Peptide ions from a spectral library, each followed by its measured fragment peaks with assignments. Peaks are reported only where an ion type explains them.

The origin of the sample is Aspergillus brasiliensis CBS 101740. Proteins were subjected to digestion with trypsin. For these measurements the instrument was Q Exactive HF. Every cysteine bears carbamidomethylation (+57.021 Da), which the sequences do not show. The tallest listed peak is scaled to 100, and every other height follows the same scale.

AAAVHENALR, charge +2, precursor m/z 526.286
370.196 [100] [y6 2+]
739.384 [86] [y6]
214.118 [78] [b3]
602.325 [55] [y5]
143.082 [49] [b2]
110.072 [31] [Imm-H]
473.283 [24] [y4]
419.730 [23] [y7 2+]
175.119 [23] [y1]
838.452 [19] [y7]
115.087 [18] [a2]
455.249 [18] [y8 2+]
490.766 [14] [y9 2+]
143.118 [13] [internal-AV-CO]
909.484 [12] [y8]
285.192 [12] [a4]
237.134 [7] [internal-VH]
267.108 [7] [internal-HE]
422.251 [6] [a5]
722.355 [5] [y6-NH3]
764.366 [5] [b8]
450.245 [4] [b5]
308.171 [4] [internal-AVH]
359.238 [4] [y3]
584.312 [3] [y5-H2O]
313.189 [3] [b4]
288.203 [3] [y2]
86.097 [3] [Imm-L/I]
112.087 [3] [Imm-R-NH3]
579.292 [3] [b6]
158.093 [3] [y1-NH3]
585.297 [3] [y5-NH3]
209.140 [3] [internal-VH-CO]
271.177 [2] [y2-NH3]
517.283 [2] [p-H2O 2+]
446.740 [2] [y8-NH3 2+]
361.686 [2] [y6-NH3 2+]
242.151 [2] [internal-AAV]
249.099 [2] [internal-HE-H2O]
171.114 [2] [internal-AV]
315.128 [2] [internal-ENA]
693.337 [2] [b7]
297.118 [2] [internal-ENA-H2O]
239.114 [1] [internal-HE-CO]
Certainty: 0.99

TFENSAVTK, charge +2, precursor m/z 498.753
221.128 [100] [a2]
748.384 [25] [y7]
120.081 [25] [Imm-F]
249.123 [18] [b2]
248.159 [14] [y2]
129.102 [13] [y1-H2O]
84.081 [12] [Imm-K-NH3]
619.340 [12] [y6]
147.112 [8] [y1]
730.366 [7] [y7-H2O]
74.061 [7] [a1]
347.227 [6] [y3]
84.045 [5] [Imm-E-H2O]
402.160 [4] [internal-ENSA]
895.451 [4] [y8]
130.086 [4] [y1-NH3]
230.148 [4] [y2-H2O]
418.265 [3] [y4]
201.122 [3] [y4-NH3 2+]
273.117 [3] [internal-NSA]
505.295 [3] [y5]
72.081 [3] [Imm-V]
102.055 [3] [Imm-E]
277.117 [3] [internal-FE]
Certainty: 0.99

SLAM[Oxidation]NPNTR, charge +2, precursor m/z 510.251
173.129 [100] [a2]
201.123 [44] [b2]
487.260 [37] [y4]
86.097 [36] [Imm-L/I]
601.304 [28] [y5]
175.119 [27] [y1]
819.374 [20] [y7]
748.345 [17] [y6]
Certainty: 0.99